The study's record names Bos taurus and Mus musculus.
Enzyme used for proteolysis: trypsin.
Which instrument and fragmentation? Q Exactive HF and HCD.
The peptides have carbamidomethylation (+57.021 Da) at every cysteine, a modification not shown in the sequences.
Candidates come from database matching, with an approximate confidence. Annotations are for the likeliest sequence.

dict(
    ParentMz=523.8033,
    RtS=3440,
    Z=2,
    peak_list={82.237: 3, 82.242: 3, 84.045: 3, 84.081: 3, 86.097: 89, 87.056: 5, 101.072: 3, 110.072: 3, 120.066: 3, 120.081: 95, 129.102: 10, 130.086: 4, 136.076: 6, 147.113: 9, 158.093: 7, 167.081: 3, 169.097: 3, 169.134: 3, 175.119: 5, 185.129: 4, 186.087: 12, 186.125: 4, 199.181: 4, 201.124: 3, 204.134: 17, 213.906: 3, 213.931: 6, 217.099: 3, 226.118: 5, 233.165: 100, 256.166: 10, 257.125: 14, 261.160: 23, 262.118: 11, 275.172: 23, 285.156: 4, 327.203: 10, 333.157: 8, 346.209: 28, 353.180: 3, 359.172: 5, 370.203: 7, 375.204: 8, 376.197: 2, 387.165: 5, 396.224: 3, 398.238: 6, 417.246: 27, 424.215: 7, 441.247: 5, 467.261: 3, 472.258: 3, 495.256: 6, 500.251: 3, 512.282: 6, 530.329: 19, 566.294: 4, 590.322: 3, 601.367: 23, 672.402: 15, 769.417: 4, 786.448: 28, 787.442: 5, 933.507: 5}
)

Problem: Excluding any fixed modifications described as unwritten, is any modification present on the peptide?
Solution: No, nothing to report.

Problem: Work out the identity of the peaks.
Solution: y1 +K = 147.113, y2 +G = 204.134, y3 +A = 275.172, y4 +A = 346.209, y5 +A = 417.246, y6 +L = 530.329, y7 +A = 601.367, y8 +A = 672.402, y9 +N = 786.448, y10 +F = 933.507, y10²⁺ = 467.261, b2 +LF = 261.160, b3 +N = 375.204, y1-H2O = 129.102, y1-NH3 = 130.086, y2-H2O = 186.125, y9-NH3 = 769.417, b5-NH3 = 500.251, a2 = 233.165, int. NA-CO = 158.093, int. AL = 185.129, int. NA = 186.087, int. AAL = 256.166, int. NAA = 257.125, int. FN = 262.118, int. AALA = 327.203, int. FNA = 333.157, immonium K-NH3 = 84.081, immonium L/I = 86.097, immonium N = 87.056, immonium F = 120.081

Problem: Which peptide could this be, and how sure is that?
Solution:
1) LFNAALAAAGK [99%]